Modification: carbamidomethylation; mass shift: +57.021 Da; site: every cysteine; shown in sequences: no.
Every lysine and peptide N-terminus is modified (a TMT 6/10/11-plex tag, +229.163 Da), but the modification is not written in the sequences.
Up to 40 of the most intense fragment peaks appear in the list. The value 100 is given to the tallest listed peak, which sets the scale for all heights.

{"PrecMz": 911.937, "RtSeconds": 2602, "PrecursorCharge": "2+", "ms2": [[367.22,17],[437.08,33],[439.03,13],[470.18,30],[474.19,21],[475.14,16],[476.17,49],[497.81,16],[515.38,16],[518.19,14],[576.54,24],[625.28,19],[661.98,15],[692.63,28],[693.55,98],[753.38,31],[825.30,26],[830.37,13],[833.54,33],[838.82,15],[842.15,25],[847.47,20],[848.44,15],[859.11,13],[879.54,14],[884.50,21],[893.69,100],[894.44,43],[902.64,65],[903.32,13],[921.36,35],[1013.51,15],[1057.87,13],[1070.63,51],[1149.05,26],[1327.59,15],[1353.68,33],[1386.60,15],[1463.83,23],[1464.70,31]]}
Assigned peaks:
y(4) 470.18
y(10) 1070.63
y(12) +EQ 1327.59
b(1) +H 367.22
b(3) +EE 625.28
b(4) +Q 753.38
b(6) +PA 921.36
b(10) 1353.68
y(8)-H2O 884.50
b(5)-NH3 833.54
Plausible peptides: {"HEEQPAPGYDTHGR": "almost certain"}
PTMs: only the fixed ones
Chemical formula: C75[13C]4H116N23[15N]O26
Share of listed intensity explained: 26%
Bond coverage: 6 of 13
Source protein: Tight junction protein 1 (TJP1, Q07157)
Position in protein: 1157-1170
Species: Homo sapiens
Stretches of unproven order: P5-A6, P7-D10, T11-R14

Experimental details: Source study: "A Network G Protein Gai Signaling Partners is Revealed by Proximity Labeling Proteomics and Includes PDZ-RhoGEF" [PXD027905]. Sample origin: Homo sapiens. Cleaved with trypsin. Recorded with CID fragmentation (instrument: Orbitrap Fusion). Fragment tolerance: 0.5 m/z.